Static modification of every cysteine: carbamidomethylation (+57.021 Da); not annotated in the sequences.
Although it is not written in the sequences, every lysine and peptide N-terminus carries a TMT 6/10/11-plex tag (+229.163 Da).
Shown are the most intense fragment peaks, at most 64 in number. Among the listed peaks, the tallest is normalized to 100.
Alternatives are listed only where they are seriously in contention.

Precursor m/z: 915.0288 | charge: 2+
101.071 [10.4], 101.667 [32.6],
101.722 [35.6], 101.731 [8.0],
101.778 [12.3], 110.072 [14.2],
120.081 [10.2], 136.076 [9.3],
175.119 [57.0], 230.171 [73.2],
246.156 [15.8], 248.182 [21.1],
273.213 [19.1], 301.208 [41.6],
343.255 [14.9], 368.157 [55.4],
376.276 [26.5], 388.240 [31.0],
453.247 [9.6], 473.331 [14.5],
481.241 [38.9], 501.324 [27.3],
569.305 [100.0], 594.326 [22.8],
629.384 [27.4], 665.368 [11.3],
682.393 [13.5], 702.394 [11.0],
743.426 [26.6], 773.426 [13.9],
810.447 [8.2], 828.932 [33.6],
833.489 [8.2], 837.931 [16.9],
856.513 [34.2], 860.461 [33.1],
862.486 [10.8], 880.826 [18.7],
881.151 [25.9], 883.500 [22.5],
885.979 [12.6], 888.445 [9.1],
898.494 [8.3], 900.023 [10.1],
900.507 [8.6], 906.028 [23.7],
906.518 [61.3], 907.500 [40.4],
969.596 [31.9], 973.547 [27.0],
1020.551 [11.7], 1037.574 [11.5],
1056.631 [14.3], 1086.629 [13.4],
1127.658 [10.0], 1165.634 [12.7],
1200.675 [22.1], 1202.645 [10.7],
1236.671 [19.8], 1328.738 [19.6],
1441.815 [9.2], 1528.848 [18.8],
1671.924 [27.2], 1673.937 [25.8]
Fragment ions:
- 175.119: y1
- 702.394: y6
- 773.426: y7
- 860.461: y8
- 973.547: y9
- 1086.629: y10
- 1200.675: y11
- 1328.738: y12
- 1441.815: y13
- 1528.848: y14
- 301.208: b1
- 388.240: b2
- 501.324: b3
- 629.384: b4
- 743.426: b5
- 856.513: b6
- 969.596: b7
- 1056.631: b8
- 1127.658: b9
- 273.213: a1
- 473.331: a3
- 906.028: p-18^2
- 906.518: p-17^2
- 101.071: Imm-Q
- 230.171: cleaved tag
Top candidate: ASLQNLLSASQAQLR (confidence 0.99)
Mass error: +3.3 ppm
Bond coverage: 10 of 14
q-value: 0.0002
Measured neutral mass: 1828.043 Da
Order taken from the database: S10-L14

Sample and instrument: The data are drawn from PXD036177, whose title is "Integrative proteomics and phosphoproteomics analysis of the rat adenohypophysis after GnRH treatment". In terms of species, the sample is from Rattus norvegicus. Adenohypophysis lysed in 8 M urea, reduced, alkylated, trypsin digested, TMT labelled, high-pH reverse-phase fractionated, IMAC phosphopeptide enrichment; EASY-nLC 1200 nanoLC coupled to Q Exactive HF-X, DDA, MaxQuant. The sample: material: adenohypophysis; multiplexed conditions: negative control and GnRH (gonadorelin) treated. Proteins were proteolysed with trypsin. The technique used to fragment the peptides was HCD.